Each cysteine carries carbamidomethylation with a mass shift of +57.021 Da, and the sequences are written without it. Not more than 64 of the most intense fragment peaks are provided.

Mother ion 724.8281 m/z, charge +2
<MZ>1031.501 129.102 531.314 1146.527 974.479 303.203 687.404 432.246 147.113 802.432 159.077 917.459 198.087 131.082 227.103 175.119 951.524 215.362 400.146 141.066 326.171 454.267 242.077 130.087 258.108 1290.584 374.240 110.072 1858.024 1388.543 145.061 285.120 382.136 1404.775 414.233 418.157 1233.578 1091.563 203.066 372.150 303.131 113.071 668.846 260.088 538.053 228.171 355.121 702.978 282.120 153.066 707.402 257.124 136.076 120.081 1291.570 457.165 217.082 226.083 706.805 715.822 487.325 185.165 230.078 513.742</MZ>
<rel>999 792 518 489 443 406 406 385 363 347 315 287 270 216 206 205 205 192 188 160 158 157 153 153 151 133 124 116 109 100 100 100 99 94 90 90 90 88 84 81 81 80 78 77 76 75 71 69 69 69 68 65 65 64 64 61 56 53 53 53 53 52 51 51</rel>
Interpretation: GTGSDGGDDGVVEGVK [high]
Mods: none | Molecular formula: C57H93N17O27 | Monoisotopic mass: 1447.6427 Da | Share of listed intensity explained: 70% | Bond coverage: 11 of 15 | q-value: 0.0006 | From protein: Uncharacterized protein (LOC100827723, I1IQE0) | Order not shown by the fragments: G1-T2, G3-S4, G10-V11, G14-V15
Fragment assignments: y11 1031.50 | y1-H2O 129.10 | y5 531.31 | y12 1146.53 | y10 974.48 | y3 303.20 | y7 687.40 | y4 432.25 | y1 147.11 | y8 802.43 | b2 159.08 | y9 917.46 | b3-H2O 198.09 | a2 131.08 | b5-H2O 400.15 | b2-H2O 141.07 | internal GSD-H2O 242.08 | y1-NH3 130.09 | y14 1290.58 | internal GS 145.06 | b4-H2O 285.12 | y4-H2O 414.23 | b5 418.16 | internal SD 203.07 | b4 303.13 | internal GSD 260.09 | y2-H2O 228.17 | b6-H2O 457.17 | precursor-H2O++ 715.82 | internal DGG 230.08

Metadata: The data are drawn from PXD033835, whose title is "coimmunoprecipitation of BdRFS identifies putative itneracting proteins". organism=Brachypodium distachyon. Cleavage enzyme: trypsin. Measured on Q Exactive HF. Where isotope peaks gave a fragment's charge, it was converted to its singly charged m/z.